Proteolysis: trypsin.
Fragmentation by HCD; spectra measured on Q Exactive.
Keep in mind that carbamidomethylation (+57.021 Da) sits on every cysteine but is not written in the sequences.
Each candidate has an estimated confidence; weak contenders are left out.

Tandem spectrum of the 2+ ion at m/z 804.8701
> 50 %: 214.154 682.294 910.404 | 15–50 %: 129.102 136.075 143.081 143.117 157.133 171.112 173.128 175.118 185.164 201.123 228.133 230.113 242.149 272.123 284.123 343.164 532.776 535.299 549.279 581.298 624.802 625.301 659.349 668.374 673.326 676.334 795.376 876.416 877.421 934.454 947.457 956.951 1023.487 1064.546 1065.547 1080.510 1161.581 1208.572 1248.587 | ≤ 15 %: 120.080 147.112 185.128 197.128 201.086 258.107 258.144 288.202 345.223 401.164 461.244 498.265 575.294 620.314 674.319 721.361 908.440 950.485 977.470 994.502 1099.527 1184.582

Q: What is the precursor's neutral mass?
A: Result 1607.726 Da; calc: (m/z − 1.00728) × 2.

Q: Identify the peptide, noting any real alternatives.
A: AAEEQGIDLPYSCR (near certain, 99%)

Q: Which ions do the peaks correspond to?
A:
682.294 y5
910.404 y7
1080.510 y9
795.376 y6
136.075 Imm-Y
175.118 y1
143.081 b2
272.123 b3
1023.487 y8
1208.572 y10
401.164 b4

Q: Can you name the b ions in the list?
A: b2, b3 and b4.